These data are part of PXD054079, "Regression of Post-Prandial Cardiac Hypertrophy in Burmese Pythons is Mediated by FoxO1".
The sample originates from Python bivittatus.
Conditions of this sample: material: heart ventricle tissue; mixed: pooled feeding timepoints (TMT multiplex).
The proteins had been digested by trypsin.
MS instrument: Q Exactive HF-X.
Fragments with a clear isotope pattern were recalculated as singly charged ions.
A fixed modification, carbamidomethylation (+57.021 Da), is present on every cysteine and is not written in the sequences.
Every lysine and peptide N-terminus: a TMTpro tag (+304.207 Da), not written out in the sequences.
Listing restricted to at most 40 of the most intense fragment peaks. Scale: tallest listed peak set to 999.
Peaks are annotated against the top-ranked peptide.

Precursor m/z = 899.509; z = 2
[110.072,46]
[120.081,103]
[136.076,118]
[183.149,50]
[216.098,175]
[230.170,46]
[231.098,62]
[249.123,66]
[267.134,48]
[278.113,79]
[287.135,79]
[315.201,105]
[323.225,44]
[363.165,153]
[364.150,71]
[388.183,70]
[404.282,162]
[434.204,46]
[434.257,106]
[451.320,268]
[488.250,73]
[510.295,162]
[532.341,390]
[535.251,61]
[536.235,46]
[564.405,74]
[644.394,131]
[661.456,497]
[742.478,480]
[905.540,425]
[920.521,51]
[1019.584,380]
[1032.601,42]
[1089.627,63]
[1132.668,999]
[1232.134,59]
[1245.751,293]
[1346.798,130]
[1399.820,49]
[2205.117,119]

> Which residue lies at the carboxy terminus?
That is phenylalanine (F).

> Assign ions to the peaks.
120.081 is imm F; 136.076 is imm Y; 216.098 is internal-NT; 249.123 is y2-H2O; 267.134 is y2; 278.113 is internal-YN; 287.135 is internal-TAN; 363.165 is y3-H2O; 364.150 is y3-NH3; 388.183 is internal-TANT; 404.282 is b1; 434.204 is y4-H2O; 488.250 is internal-PLYN; 532.341 is b2; 535.251 is y5-H2O; 536.235 is y5-NH3; 742.478 is b4; 905.540 is b5; 1019.584 is b6; 1132.668 is b7; 1245.751 is b8; 1346.798 is b9; 1399.820 is b10-H2O

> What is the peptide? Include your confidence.
VQPLYNLITANTF
Confidence: confident

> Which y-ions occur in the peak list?
y2.